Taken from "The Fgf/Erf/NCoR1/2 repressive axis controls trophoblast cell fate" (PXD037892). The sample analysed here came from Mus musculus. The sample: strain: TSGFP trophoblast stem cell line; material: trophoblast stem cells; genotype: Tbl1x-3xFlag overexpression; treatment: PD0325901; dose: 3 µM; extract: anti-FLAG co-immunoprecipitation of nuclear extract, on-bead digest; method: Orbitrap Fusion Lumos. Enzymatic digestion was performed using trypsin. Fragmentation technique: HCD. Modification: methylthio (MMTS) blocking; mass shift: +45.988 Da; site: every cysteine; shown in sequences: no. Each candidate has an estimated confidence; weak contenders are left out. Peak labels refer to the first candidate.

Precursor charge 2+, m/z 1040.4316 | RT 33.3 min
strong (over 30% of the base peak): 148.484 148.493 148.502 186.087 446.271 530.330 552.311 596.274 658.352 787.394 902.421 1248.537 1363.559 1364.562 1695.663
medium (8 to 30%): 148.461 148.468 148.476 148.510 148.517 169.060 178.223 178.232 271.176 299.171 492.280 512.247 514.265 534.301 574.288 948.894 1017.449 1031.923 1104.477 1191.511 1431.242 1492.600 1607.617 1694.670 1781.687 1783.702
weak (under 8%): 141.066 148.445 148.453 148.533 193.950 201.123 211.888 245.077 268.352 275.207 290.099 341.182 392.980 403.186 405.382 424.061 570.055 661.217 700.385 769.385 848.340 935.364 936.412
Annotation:
ion	m/z
y2 +KK	275.207
y5 +GGG	446.271
y7 +PD	658.352
y8 +E	787.394
y9 +D	902.421
y10 +D	1017.449
y11 +S	1104.477
y12 +S	1191.511
y13 +G	1248.537
y14 +D	1363.559
y15 +E	1492.600
y16 +D	1607.617
y17 +S	1694.670
y18 +S	1781.687
b2 +AN	186.087
b3 +L	299.171
y8-H2O	769.385
b2-NH3	169.060
a3	271.176
p-NH3 2+	1031.923
int. LS	201.123
int. DE	245.077
int. SSD	290.099
int. PDGGGK	512.247
y14 isotope	1364.562
y17 isotope	1695.663
Candidate peptides:
1. ANLSSDEDGSSDDEPDGGGKK: 0.99
Formula: C80H126N24O41 | Calculated monoisotopic mass: 2078.8512 Da | Matched intensity: 53% | Bonds covered: 15 of 20 | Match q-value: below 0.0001 | Species: Mus musculus